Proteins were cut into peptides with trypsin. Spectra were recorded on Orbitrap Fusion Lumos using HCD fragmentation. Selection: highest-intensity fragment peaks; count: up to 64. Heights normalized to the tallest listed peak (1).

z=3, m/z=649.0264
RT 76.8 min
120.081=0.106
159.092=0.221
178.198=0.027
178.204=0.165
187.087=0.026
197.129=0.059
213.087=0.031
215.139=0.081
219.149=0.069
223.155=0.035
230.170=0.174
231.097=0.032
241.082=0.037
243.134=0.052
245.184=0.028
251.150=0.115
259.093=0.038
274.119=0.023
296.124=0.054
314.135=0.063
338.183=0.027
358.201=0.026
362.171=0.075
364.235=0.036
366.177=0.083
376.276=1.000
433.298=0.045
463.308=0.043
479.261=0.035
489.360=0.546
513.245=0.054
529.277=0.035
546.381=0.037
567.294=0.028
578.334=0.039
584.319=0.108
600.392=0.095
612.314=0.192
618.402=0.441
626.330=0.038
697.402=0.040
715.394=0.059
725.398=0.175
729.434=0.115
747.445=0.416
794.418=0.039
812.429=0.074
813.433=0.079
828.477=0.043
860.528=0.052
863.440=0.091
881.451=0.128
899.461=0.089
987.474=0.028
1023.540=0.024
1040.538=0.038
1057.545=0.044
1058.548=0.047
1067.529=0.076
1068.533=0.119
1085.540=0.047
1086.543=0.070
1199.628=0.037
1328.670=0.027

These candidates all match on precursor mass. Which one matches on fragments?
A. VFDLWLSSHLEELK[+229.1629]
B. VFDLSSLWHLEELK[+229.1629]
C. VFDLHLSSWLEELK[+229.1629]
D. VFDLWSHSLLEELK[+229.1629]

Option C: VFDLHLSSWLEELK[+229.1629]. b and y ions matched in the spectrum: 8 for A, 8 for B, 12 for C and 8 for D.

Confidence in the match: firm
What each peak is: 120.081: F immonium, 159.092: W immonium, 215.139: internal LE-CO, 219.149: a2+, 223.155: internal LH-CO, 230.170: cleaved tag, 231.097: internal EE-CO, 241.082: internal EE-H2O, 243.134: internal LE, 245.184: y2++, 251.150: internal LH, 259.093: internal EE, 274.119: internal SW, 338.183: internal HLS, 362.171: b3+, 364.235: internal LHL, 366.177: internal DLH, 376.276: y1+, 479.261: internal DLHL, 489.360: y2+, 513.245: internal FDLH, 584.319: a5+, 600.392: y3-H2O+, 612.314: b5+, 618.402: y3+, 697.402: a6+, 725.398: b6+, 729.434: y4-H2O+, 747.445: y4+, 794.418: b7-H2O+, 812.429: b7+, 860.528: y5+, 881.451: b8-H2O+, 899.461: b8+, 1057.545: a9+, 1058.548: a9+ M+1, 1067.529: b9-H2O+, 1085.540: b9+